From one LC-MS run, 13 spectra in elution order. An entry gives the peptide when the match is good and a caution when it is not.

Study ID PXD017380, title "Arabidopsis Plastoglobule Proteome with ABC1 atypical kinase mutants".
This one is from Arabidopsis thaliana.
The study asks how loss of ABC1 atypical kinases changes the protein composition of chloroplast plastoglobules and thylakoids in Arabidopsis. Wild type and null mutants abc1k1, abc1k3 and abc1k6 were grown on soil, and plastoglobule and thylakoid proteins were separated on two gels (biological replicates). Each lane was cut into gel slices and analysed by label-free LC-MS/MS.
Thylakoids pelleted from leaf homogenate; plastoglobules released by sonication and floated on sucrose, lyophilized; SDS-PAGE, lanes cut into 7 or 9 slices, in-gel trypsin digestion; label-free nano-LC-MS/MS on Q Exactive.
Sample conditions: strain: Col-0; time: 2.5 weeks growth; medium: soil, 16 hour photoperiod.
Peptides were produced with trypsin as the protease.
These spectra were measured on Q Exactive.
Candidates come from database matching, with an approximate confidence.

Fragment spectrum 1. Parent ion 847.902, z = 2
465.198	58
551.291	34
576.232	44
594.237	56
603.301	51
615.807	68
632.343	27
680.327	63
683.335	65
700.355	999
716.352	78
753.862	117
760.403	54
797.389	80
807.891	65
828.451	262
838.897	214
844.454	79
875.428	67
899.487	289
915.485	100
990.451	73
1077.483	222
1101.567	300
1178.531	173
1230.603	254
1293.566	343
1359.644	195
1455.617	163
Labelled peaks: 465.198 is b4, 551.291 is y9^2, 576.232 is b5-H2O, 594.237 is b5, 603.301 is y5, 615.807 is y10^2, 680.327 is y11^2, 683.335 is y6-NH3, 700.355 is y6, 753.862 is y12^2, 828.451 is y7, 838.897 is precursor-H2O^2, 899.487 is y8, 1101.567 is y9, 1230.603 is y10, 1359.644 is y11
Peptide call: TSFEEW(ox)AKPGHFSR (confidence 0.75)

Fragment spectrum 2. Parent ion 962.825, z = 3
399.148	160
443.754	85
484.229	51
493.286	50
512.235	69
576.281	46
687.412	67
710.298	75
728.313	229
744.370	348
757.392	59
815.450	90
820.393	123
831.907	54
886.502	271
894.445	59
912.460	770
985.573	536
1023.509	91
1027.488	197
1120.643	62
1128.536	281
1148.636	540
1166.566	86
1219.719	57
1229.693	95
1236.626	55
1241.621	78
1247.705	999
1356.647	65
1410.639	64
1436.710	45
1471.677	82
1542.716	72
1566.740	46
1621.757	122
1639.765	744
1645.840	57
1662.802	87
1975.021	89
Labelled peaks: 443.754 is b9^2, 493.286 is b10^2, 512.235 is PADDL internal, 576.281 is y5, 687.412 is b7, 744.370 is y7, 820.393 is y16^2, 886.502 is b9, 894.445 is y9-H2O, 912.460 is y9, 985.573 is b10, 1027.488 is y10, 1120.643 is a11, 1128.536 is y11, 1148.636 is b11, 1229.693 is b12-H2O, 1241.621 is y12, 1247.705 is b12, 1356.647 is y13, 1471.677 is y14, 1542.716 is y15, 1621.757 is y16-H2O, 1639.765 is y16, 1645.840 is b16, 1975.021 is b19
Peptide call: KGSITSIQAVYVPADDLTDPAPATTFAH (confidence 0.99)
Share of listed intensity explained: 83%
Bonds covered: 14 of 27
Protein: ATP synthase subunit beta, chloroplastic (atpB, P19366)

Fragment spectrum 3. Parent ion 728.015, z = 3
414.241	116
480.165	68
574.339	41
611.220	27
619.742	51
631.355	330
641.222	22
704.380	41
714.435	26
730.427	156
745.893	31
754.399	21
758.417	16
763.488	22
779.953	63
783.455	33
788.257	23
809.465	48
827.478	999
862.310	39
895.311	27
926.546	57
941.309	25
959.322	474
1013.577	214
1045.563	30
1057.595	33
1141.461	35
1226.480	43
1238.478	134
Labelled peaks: 414.241 is y9^2, 574.339 is y6, 631.355 is y7, 641.222 is b6, 730.427 is y8, 788.257 is b7, 809.465 is y9-H2O, 827.478 is y9, 926.546 is y10, 941.309 is b9-H2O, 959.322 is b9, 1013.577 is y11, 1238.478 is b12-H2O
Peptide call: GMDVVDM(ox)GNPLSVPVGGATLGR and an aluminium ion in place of three protons (+23.958 Da), position not fixed by the fragments (confidence 0.40)

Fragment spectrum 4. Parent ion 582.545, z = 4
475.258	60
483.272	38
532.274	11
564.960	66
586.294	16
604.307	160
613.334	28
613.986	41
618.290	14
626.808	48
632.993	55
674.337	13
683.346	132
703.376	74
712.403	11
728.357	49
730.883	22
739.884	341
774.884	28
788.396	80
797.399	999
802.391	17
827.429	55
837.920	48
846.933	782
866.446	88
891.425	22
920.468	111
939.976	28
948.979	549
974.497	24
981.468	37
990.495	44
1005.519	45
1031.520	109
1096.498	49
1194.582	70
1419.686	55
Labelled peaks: 475.258 is y3, 564.960 is y13^3, 586.294 is y4-H2O, 604.307 is y4, 613.986 is y14^3, 618.290 is y9-NH3^2, 626.808 is y9^2, 632.993 is y15^3, 674.337 is y10-H2O^2, 683.346 is y10^2, 703.376 is y5, 730.883 is y11-H2O^2, 739.884 is y11^2, 788.396 is y12-H2O^2, 797.399 is y12^2, 837.920 is y13-H2O^2, 846.933 is y13^2, 866.446 is y6, 920.468 is y14^2, 939.976 is y15-H2O^2, 948.979 is y15^2, 981.468 is y7, 1005.519 is y16^2, 1096.498 is y8
Peptide call: ESTLGFVDLLRDDYVEK(cam)DR (confidence 0.65)

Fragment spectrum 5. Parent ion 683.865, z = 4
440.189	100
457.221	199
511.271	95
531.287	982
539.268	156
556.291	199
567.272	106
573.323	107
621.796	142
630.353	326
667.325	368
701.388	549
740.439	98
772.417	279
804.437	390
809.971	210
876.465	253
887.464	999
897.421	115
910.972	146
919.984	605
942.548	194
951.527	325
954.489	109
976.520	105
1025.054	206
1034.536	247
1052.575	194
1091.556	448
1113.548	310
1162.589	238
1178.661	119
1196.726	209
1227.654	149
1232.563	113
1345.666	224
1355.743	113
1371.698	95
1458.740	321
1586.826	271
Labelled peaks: 440.189 is b4-NH3, 457.221 is b4, 539.268 is b5-NH3, 556.291 is b5, 567.272 is PANFH internal, 667.325 is b6-NH3, 804.437 is y14^2, 876.465 is y16^2, 910.972 is y17-H2O^2, 919.984 is y17^2, 942.548 is y8, 976.520 is y18^2, 1025.054 is y19^2, 1178.661 is y10
Peptide call: WGVNVQPLSGSPANFHVYTALLKPH (confidence 0.90)
Share of listed intensity explained: 30%
Bonds covered: 9 of 24

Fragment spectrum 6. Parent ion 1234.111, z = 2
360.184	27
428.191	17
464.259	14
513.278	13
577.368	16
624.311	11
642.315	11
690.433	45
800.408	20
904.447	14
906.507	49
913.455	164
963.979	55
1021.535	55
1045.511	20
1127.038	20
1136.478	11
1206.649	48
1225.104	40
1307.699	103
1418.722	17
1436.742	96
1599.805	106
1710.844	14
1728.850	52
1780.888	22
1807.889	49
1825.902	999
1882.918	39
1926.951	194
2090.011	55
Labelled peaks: 464.259 is y4, 642.315 is b5, 690.433 is y6, 800.408 is y13^2, 904.447 is y15-H2O^2, 906.507 is y8, 913.455 is y15^2, 963.979 is y16^2, 1021.535 is y9, 1045.511 is y17^2, 1127.038 is y18^2, 1206.649 is y10, 1225.104 is precursor-H2O^2, 1307.699 is y11, 1418.722 is y12-H2O, 1436.742 is y12, 1599.805 is y13, 1710.844 is y14-H2O, 1728.850 is y14, 1807.889 is y15-H2O, 1825.902 is y15, 1926.951 is y16, 2090.011 is y17
Peptide call: LTYYTPEYETK(cam)DTDILAAFR (confidence 0.90)
Share of listed intensity explained: 93%
Bonds covered: 13 of 19

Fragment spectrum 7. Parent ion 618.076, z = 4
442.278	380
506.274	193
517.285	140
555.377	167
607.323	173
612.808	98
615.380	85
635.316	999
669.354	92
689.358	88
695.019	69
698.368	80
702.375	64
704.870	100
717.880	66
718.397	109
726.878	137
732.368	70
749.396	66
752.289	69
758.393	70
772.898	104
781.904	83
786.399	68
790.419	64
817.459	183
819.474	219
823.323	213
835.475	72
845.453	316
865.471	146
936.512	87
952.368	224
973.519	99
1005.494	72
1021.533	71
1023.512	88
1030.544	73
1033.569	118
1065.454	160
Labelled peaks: 442.278 is y4, 506.274 is b4, 607.323 is a5, 635.316 is b5, 689.358 is y13-H2O^2, 698.368 is y13^2, 732.368 is b6, 817.459 is a7, 845.453 is b7, 973.519 is b8, 1005.494 is b18-H2O^2
Peptide call: RSVYEPLQTGLIAIDSM(ox)IPIGR plus an aluminium ion in place of three protons (+23.958 Da), site not determined (confidence 0.40)

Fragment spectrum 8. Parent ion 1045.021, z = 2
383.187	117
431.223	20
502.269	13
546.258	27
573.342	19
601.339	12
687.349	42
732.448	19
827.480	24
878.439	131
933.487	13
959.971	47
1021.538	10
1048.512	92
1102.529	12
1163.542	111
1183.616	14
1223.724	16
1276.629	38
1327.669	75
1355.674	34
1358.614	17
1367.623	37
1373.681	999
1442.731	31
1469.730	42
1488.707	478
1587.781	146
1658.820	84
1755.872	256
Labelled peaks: 502.269 is b5, 573.342 is a6, 601.339 is b6, 687.349 is y12^2, 878.439 is y16^2, 933.487 is y8, 959.971 is y17^2, 1048.512 is y9, 1163.542 is y10, 1276.629 is y11, 1355.674 is y12-H2O, 1373.681 is y12, 1488.707 is y13, 1587.781 is y14, 1658.820 is y15, 1755.872 is y16
Peptide call: GIYPAVDPLDS(fo)TSTMLQPR (confidence 0.80)

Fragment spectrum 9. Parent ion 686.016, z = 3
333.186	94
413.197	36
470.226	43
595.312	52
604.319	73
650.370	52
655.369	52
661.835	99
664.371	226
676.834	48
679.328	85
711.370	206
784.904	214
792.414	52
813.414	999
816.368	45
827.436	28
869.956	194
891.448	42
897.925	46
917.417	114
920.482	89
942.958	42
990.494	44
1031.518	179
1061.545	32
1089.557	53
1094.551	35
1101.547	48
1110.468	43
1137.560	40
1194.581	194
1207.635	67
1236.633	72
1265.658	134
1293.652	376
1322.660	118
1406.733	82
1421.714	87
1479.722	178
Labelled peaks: 470.226 is b5-H2O, 595.312 is y4, 604.319 is y9^2, 661.835 is y10^2, 711.370 is y11^2, 784.904 is y12^2, 813.414 is y13^2, 869.956 is y14^2, 920.482 is y15^2, 1094.551 is y8, 1207.635 is y9, 1322.660 is y10
Peptide call: ESTLGFVDLLRDDYVE(cam)K (confidence 0.45) / ESTLGFVDLLRDDYVEK(cam) (confidence 0.20)
Same sequence; the site is what is uncertain.

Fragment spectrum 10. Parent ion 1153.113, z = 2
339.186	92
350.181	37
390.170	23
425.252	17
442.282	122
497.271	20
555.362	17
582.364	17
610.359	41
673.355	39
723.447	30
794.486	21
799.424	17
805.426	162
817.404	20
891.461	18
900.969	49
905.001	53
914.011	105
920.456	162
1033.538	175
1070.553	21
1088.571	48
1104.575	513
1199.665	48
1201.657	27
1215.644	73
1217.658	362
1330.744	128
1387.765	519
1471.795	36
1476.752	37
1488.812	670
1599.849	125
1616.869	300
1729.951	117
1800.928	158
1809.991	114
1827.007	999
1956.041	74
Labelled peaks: 390.170 is YEP internal, 425.252 is y4-NH3, 442.282 is y4, 497.271 is PLQTG internal, 555.362 is y5, 610.359 is PLQTGL internal, 805.426 is y7, 817.404 is b7, 905.001 is y17-H2O^2, 914.011 is y17^2, 920.456 is y8, 1033.538 is y9, 1070.553 is b10-H2O, 1088.571 is b10, 1104.575 is y10, 1201.657 is b11, 1217.658 is y11, 1330.744 is y12, 1387.765 is y13, 1471.795 is y14-NH3, 1488.812 is y14, 1599.849 is y15-NH3, 1616.869 is y15, 1729.951 is y16, 1809.991 is y17-NH3, 1827.007 is y17, 1956.041 is y18
Peptide call: SVYEPLQTGLIAIDSM(diox)IPIGR (confidence 0.90)
Share of listed intensity explained: 89%
Bonds covered: 14 of 20
Protein: ATP synthase subunit alpha, chloroplastic (atpA, P56757)

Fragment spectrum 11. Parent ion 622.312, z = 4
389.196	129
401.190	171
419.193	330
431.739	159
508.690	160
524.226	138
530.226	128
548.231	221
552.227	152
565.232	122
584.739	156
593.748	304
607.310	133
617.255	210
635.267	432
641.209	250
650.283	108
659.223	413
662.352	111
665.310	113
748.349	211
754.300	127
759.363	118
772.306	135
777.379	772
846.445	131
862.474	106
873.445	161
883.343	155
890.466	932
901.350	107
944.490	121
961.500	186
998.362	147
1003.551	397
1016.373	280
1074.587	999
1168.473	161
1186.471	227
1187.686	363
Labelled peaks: 389.196 is b6^2, 419.193 is y3, 508.690 is y8^2, 530.226 is y4-H2O, 548.231 is y4, 565.232 is y9^2, 584.739 is y10-H2O^2, 593.748 is y10^2, 617.255 is y5-H2O, 635.267 is y5, 650.283 is y11^2, 662.352 is b5, 748.349 is y6, 759.363 is b6-H2O, 777.379 is b6, 862.474 is a7, 873.445 is b7-NH3, 883.343 is y7-H2O, 890.466 is b7, 901.350 is y7, 961.500 is b17-NH3^2, 998.362 is y8-H2O, 1003.551 is b8, 1016.373 is y8, 1074.587 is b9, 1168.473 is y10-H2O, 1186.471 is y10, 1187.686 is b10
Peptide call: YKELQDIIAILGLDELSEEDR with an aluminium ion in place of three protons (+23.958 Da); the site is not settled (confidence 0.90)
Protein: ATP synthase subunit beta, chloroplastic (atpB, P19366)

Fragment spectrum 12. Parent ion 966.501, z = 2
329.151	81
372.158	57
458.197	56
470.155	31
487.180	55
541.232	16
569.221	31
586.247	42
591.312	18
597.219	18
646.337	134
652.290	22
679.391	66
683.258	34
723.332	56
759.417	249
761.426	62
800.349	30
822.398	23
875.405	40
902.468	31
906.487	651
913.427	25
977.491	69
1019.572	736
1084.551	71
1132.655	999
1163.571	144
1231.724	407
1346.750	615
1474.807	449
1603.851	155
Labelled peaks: 329.151 is b3, 458.197 is b4, 487.180 is NEQD internal, 569.221 is b5-NH3, 586.247 is b5, 646.337 is y5, 683.258 is b6-H2O, 759.417 is y6, 800.349 is b7, 906.487 is y7, 913.427 is b8, 1019.572 is y8, 1132.655 is y9, 1231.724 is y10, 1346.750 is y11, 1474.807 is y12, 1603.851 is y13
Peptide call: DVNEQDVLLFID(-h2o)NIFR (confidence 0.85)
Share of listed intensity explained: 87%
Bonds covered: 9 of 15
Protein: ATP synthase subunit beta, chloroplastic (atpB, P19366)

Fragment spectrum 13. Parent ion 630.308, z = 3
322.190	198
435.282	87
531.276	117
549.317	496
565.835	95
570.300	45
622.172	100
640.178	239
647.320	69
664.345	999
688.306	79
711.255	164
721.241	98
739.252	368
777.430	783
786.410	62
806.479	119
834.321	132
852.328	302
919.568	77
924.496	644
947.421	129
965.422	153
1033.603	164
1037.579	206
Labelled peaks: 322.190 is y2, 549.317 is y4, 622.172 is b6-H2O, 640.178 is b6, 647.320 is y5-NH3, 664.345 is y5, 711.255 is a7, 721.241 is b7-H2O, 739.252 is b7, 777.430 is y6, 834.321 is b8-H2O, 852.328 is b8, 924.496 is y7, 947.421 is b9-H2O, 965.422 is b9, 1037.579 is y8
Peptide call: DAEGQDVLLFIDNIFR + an aluminium ion in place of three protons (+23.958 Da) (site open) (confidence 0.90)